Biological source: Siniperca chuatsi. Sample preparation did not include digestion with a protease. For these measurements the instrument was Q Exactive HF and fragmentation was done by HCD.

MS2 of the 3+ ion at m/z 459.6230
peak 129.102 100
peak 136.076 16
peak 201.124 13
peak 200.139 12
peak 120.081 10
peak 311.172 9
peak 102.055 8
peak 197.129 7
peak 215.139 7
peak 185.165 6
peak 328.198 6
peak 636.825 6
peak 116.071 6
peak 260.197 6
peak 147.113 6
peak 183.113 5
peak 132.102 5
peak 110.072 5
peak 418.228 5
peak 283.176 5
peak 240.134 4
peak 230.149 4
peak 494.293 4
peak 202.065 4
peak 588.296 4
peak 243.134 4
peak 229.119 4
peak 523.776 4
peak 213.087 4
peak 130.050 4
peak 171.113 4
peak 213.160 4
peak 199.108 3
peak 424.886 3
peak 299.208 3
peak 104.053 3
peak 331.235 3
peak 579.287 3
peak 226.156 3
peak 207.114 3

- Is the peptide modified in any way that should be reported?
  None to report.

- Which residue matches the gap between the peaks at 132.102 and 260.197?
  Observed 128.095, residue mass 128.095, matched to lysine (K).

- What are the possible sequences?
  AKVLTKEIYAKL [high]

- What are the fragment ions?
  y1 at 132.10, y2 at 260.20, y3 at 331.24, y4 at 494.29, b2 at 200.14, b3 at 299.21, b2-NH3 at 183.11, E immonium at 102.06, Y immonium at 136.08

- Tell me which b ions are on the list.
  b2 and b3.

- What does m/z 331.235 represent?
  m/z 331.235 is y3: the last 3 residues (AKL), charge 1+.

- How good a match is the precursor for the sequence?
  The computed m/z is 459.6219; the error is therefore +2.4 ppm.